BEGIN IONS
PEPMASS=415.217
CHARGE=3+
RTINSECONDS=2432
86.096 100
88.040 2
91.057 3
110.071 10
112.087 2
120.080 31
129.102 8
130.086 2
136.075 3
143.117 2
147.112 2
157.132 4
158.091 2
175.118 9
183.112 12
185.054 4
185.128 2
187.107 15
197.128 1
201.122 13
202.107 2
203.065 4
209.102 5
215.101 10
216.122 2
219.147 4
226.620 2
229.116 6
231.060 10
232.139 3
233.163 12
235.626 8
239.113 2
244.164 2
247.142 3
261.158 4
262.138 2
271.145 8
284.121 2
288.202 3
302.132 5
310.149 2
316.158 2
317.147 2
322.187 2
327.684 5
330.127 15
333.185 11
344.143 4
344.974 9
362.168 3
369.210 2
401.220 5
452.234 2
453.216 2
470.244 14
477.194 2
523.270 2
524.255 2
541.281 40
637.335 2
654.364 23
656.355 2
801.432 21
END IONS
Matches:
  LDDVFIAHTGR, 99%
Mods: none | Calculated mass: 1242.6357 Da | Explained intensity: 87% | Cleavages seen: 9 of 10 | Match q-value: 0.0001 | Protein match: Daunorubicin/doxorubicin resistance ATP-binding protein DrrA (drrA, A0A0K2G7I3) | Species: Nitrospira moscoviensis | Order taken from the database: L1-D2
Peak labels:
mz,ion
175.118,y1
232.139,y2
333.185,y3
470.244,y4
235.626,y4^2
541.281,y5
271.145,y5^2
654.364,y6
327.684,y6^2
801.432,y7
401.220,y7^2
229.116,b2
344.143,b3
158.091,y1-NH3
316.158,y3-NH3
452.234,y4-H2O
453.216,y4-NH3
226.620,y4-H2O^2
523.270,y5-H2O
524.255,y5-NH3
262.138,y5-H2O^2
637.335,y6-NH3
201.122,a2
157.132,int IA-CO
185.128,int IA
187.107,int DV-CO
203.065,int DD-CO
209.102,int AH
215.101,int DV
219.147,int VF-CO
231.060,int DD
233.163,int FI-CO
239.113,int HT
247.142,int VF
261.158,int FI
310.149,int AHT
322.187,int IAH
330.127,int DDV
362.168,int DVF
477.194,int DDVF
86.096,immonium L/I
88.040,immonium D
110.071,immonium H
112.087,immonium R-NH3
120.080,immonium F

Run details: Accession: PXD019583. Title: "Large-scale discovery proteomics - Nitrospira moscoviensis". Species: Nitrospira moscoviensis. Proteolysis was carried out with trypsin. Data acquired on Q Exactive.